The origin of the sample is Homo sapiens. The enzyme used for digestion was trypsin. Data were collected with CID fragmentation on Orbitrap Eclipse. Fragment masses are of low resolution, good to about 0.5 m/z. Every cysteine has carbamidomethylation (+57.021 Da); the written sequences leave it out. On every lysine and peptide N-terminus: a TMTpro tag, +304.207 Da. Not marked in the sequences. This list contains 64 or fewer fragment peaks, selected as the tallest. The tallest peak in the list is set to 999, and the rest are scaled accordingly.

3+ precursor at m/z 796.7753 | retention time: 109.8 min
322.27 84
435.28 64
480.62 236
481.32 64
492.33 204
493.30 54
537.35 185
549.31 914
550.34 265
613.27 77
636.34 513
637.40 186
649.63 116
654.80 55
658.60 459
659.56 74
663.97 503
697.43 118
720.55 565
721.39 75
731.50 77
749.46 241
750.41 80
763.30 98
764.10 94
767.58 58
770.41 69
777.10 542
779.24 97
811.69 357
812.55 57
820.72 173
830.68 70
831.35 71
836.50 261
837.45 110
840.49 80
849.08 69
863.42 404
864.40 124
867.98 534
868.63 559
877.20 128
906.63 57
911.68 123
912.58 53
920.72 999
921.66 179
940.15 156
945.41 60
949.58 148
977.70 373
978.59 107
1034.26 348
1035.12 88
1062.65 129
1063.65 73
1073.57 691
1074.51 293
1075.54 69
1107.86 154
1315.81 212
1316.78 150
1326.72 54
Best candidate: AEDDQPLPGVLLSLSGGLFR
Estimated probability: 99%
Competing matches: n/a
Modifications: only the fixed ones | Calculated mass: 2387.3021 Da | Precursor mass error: +0.8 ppm | Explained intensity: 82% | Bond coverage: 12 of 19 | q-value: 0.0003 | Neutral mass: 2387.304 Da | Residues the ladder does not order: A1-Q5, P6-L7, P8-V10
Identified fragments:
322.27,y2
435.28,y3
492.33,y4
549.31,y5
636.34,y6
749.46,y7
836.50,y8
949.58,y9
1062.65,y10
1315.81,y13
658.60,y13^2+
763.30,y15^2+
863.42,b5
1073.57,b7
537.35,b7^2+
1326.72,b10
663.97,b10^2+
720.55,b11^2+
777.10,b12^2+
820.72,b13^2+
877.20,b14^2+
920.72,b15^2+
977.70,b17^2+
1034.26,b18^2+
1107.86,b19^2+
731.50,y7-H2O
649.63,y13-H2O^2+
654.80,b10-H2O^2+
811.69,b13-H2O^2+
867.98,b14-H2O^2+
911.68,b15-H2O^2+
940.15,b16-H2O^2+
493.30,y4 13C
550.34,y5 13C
637.40,y6 13C
750.41,y7 13C
837.45,y8 13C
864.40,b5 13C
1063.65,y10 13C
1074.51,b7 13C
1316.78,y13 13C